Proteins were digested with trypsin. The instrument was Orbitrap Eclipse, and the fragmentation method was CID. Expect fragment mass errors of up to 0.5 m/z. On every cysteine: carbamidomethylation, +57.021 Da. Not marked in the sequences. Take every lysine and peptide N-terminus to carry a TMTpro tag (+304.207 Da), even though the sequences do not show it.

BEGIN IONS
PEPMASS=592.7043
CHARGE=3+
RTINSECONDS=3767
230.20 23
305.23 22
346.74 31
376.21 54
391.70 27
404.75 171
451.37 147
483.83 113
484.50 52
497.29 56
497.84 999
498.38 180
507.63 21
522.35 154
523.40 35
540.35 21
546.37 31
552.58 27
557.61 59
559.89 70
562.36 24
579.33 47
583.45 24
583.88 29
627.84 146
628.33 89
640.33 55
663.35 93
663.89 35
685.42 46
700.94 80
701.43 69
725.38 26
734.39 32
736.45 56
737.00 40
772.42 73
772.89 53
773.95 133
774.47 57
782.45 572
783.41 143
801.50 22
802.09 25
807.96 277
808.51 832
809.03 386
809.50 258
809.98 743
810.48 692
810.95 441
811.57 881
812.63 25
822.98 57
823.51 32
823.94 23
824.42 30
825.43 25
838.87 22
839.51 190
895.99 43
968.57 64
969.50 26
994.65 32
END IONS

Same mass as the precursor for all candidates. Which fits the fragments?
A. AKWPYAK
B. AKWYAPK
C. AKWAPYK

A, that is, AKWPYAK. Matched b and y ions by option: 16 for A, 13 for B and 12 for C.

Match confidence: 99%
Peaks accounted for: 376.21 is b1, 391.70 is y4++, 404.75 is b2++, 451.37 is y1, 497.84 is b3++, 522.35 is y2, 523.40 is y2 isotope, 546.37 is b4++, 627.84 is b5++, 663.35 is b6++, 685.42 is y3, 700.94 is y6++, 782.45 is y4, 783.41 is y4 isotope, 808.51 is b2, 968.57 is y5, 969.50 is y5 isotope, 994.65 is b3